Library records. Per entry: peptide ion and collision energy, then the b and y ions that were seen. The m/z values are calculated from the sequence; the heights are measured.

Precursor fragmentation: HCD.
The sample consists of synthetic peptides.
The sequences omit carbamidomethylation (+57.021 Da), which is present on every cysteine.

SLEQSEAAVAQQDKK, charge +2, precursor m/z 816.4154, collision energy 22
147.113=13 [y1]
201.123=9 [b2]
275.208=83 [y2]
330.166=10 [b3]
458.225=11 [b4]
518.293=14 [y4]
545.257=15 [b5]
646.352=31 [y5]
651.836=73 [y12^2]
674.299=9 [b6]
716.357=100 [y13^2]
717.389=93 [y6]
745.336=26 [b7]
887.495=57 [y8]
915.442=50 [b9]
958.532=56 [y9]
986.479=26 [b10]
1087.574=24 [y10]
1174.606=45 [y11]
1357.623=43 [b13]
1485.718=9 [b14]

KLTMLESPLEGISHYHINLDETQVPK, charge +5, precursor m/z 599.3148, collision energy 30
147.113=19 [y1]
242.186=12 [b2]
244.166=100 [y2]
343.234=23 [y3]
358.704=2 [b6^2]
402.220=2 [b7^2]
471.293=10 [y4]
474.274=58 [b4]
567.296=3 [b15^3]
572.340=15 [y5]
587.359=56 [b5]
647.344=3 [y11^2]
701.383=25 [y6]
716.401=43 [b6]
728.875=7 [y12^2]
730.711=45 [y19^3]
759.722=17 [y20^3]
797.405=10 [y13^2]
803.433=18 [b7]
816.410=24 [y7]
840.921=17 [y14^2]
841.425=21 [b22^3]
850.440=4 [b15^2]
925.973=22 [y16^2]
929.494=10 [y8]
990.495=23 [y17^2]
1043.537=16 [y9]
1047.037=13 [y18^2]
1156.621=3 [y10]
1293.680=3 [y11]

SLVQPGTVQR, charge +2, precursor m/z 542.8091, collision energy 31
175.119=8 [y1]
201.123=36 [b2]
300.192=12 [b3]
303.178=3 [y2]
329.188=10 [y6^2]
393.217=1 [y7^2]
402.246=3 [y3]
428.250=2 [b4]
503.294=1 [y4]
560.315=5 [y5]
657.368=100 [y6]
785.426=21 [y7]
884.495=9 [y8]

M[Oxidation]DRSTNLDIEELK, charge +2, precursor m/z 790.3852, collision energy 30
147.113=59 [y1]
260.197=90 [y2]
389.239=33 [y3]
475.206=34 [b8^2]
518.282=25 [y4]
531.748=18 [b9^2]
596.269=27 [b10^2]
631.366=47 [y5]
659.354=28 [y11^2]
660.790=13 [b11^2]
721.293=9 [b6]
746.393=17 [y6]
834.377=18 [b7]
949.404=100 [b8]
1062.488=25 [b9]
1161.600=8 [y10]
1191.531=34 [b10]
1320.574=74 [b11]
1433.658=24 [b12]

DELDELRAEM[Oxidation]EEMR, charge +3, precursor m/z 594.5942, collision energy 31
175.119=16 [y1]
245.077=64 [b2]
306.159=12 [y2]
358.161=4 [b3]
435.202=2 [y3]
534.234=4 [y8^2]
564.245=3 [y4]
590.776=23 [y9^2]
655.297=32 [y10^2]
712.811=83 [y11^2]
769.353=100 [y12^2]

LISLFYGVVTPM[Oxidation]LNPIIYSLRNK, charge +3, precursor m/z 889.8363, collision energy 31
147.113=1 [y1]
227.175=47 [b2]
261.156=11 [y2]
314.207=47 [b3]
417.257=8 [y3]
427.292=9 [b4]
447.264=2 [y7^2]
530.341=7 [y4]
552.332=12 [y9^2]
574.360=9 [b5]
609.354=4 [y10^2]
617.373=20 [y5]
665.896=2 [y11^2]
737.423=3 [b6]
739.413=4 [y12^2]
780.436=46 [y6]
787.940=100 [y13^2]
794.445=2 [b7]
838.464=47 [y14^2]
887.998=31 [y15^2]
893.513=27 [b8]
893.520=27 [y7]
937.532=10 [y16^2]
966.043=45 [y17^2]
1006.604=4 [y8]
1047.574=36 [y18^2]
1103.657=64 [y9]
1121.109=18 [y19^2]
1177.651=3 [y20^2]
1217.700=20 [y10]
1221.167=13 [y21^2]
1330.784=11 [y11]
1477.820=2 [y12]
1574.872=36 [y13]
1675.920=10 [y14]
1774.981=3 [b16]
1774.988=3 [y15]

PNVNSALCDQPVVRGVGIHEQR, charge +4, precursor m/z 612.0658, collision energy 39
175.119=68 [y1]
212.103=91 [b2]
285.143=14 [y4^2]
303.178=35 [y2]
311.171=31 [b3]
425.214=10 [b4]
432.220=18 [y3]
512.246=17 [b5]
526.291=6 [y9^2]
569.279=16 [y4]
575.826=10 [y10^2]
583.283=24 [b6]
625.360=10 [y11^2]
673.886=100 [y12^2]
682.363=7 [y5]
737.916=59 [y13^2]
739.385=19 [y6]
795.429=42 [y14^2]
875.444=50 [y15^2]
895.474=14 [y8]
931.986=19 [y16^2]
967.505=11 [y17^2]

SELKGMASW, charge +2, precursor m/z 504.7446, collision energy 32
205.097=100 [y1]
217.082=53 [b2]
292.129=62 [y2]
330.166=9 [b3]
363.166=3 [y3]
458.261=3 [b4]
515.282=9 [b5]
551.228=2 [y5]
646.323=13 [b6]
679.323=17 [y6]
717.360=18 [b7]
792.407=28 [y7]
804.392=15 [b8]
921.450=1 [y8]

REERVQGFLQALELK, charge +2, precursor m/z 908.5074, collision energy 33
147.113=14 [y1]
260.197=21 [y2]
286.151=19 [b2]
389.239=8 [y3]
415.194=17 [b3]
501.759=2 [b8^2]
502.324=6 [y4]
558.301=5 [b9^2]
571.295=5 [b4]
573.361=8 [y5]
622.331=14 [b10^2]
657.849=17 [b11^2]
670.363=2 [b5]
701.414=6 [y12^2]
701.419=6 [y6]
714.391=20 [b12^2]
765.936=9 [y13^2]
778.913=100 [b13^2]
798.422=3 [b6]
814.503=3 [y7]
830.457=1 [y14^2]
835.455=26 [b14^2]
855.443=1 [b7]
961.572=1 [y8]
1002.512=2 [b8]
1018.593=3 [y9]
1146.652=2 [y10]
1243.654=2 [b10]
1245.720=3 [y11]
1314.691=1 [b11]
1401.821=7 [y12]
1530.864=5 [y13]
1556.818=2 [b13]
1659.906=3 [y14]

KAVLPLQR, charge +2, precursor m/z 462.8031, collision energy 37
175.119=25 [y1]
200.139=9 [b2]
257.161=4 [y4^2]
299.208=8 [b3]
303.178=5 [y2]
412.292=8 [b4]
416.262=5 [y3]
513.314=100 [y4]
626.398=50 [y5]
725.467=66 [y6]
796.504=81 [y7]

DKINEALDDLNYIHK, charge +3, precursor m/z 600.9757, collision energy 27
147.113=6 [y1]
244.129=5 [b2]
280.663=1 [y4^2]
284.172=5 [y2]
300.653=1 [b5^2]
336.172=2 [b6^2]
337.685=2 [y5^2]
357.213=3 [b3]
392.714=1 [b7^2]
394.227=6 [y6^2]
397.256=4 [y3]
450.227=1 [b8^2]
451.740=4 [y7^2]
471.256=1 [b4]
507.741=1 [b9^2]
509.254=4 [y8^2]
560.319=6 [y4]
565.796=2 [y9^2]
600.299=16 [b5]
601.314=100 [y10^2]
665.836=1 [y11^2]
671.336=9 [b6]
674.362=12 [y5]
722.857=6 [y12^2]
759.378=1 [b13^2]
779.399=7 [y13^2]
827.907=2 [b14^2]
899.447=2 [b8]
902.473=5 [y7]
1014.474=8 [b9]
1017.500=9 [y8]
1130.584=3 [y9]

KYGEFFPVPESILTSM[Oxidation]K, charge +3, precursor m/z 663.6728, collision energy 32
292.166=1 [b2]
294.148=4 [y2]
381.180=7 [y3]
386.687=5 [b6^2]
435.213=5 [b7^2]
478.230=2 [b4]
482.228=16 [y4]
511.265=48 [y9^2]
595.312=18 [y5]
625.298=18 [b5]
708.396=4 [y6]
772.366=100 [b6]
795.428=20 [y7]
869.419=2 [b7]
924.471=9 [y8]
968.488=40 [b8]
1021.523=50 [y9]
1120.592=1 [y10]

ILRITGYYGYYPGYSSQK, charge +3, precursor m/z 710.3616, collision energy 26
147.113=1 [y1]
227.175=1 [b2]
275.171=1 [y2]
362.203=2 [y3]
383.277=1 [b3]
383.690=46 [y7^2]
409.250=1 [b7^2]
449.235=3 [y4]
465.222=12 [y8^2]
490.782=2 [b8^2]
496.361=1 [b4]
519.293=6 [b9^2]
597.408=1 [b5]
600.824=5 [b10^2]
612.299=3 [y5]
654.430=2 [b6]
656.796=1 [y11^2]
669.320=10 [y6]
682.356=2 [b11^2]
766.373=100 [y7]
817.362=1 [y14^2]
817.493=12 [b7]
929.436=17 [y8]
951.955=1 [y16^2]
980.556=8 [b8]
1037.578=29 [b9]
1092.500=3 [y9]
1149.521=7 [y10]
1200.641=32 [b10]
1312.584=1 [y11]
1363.704=14 [b11]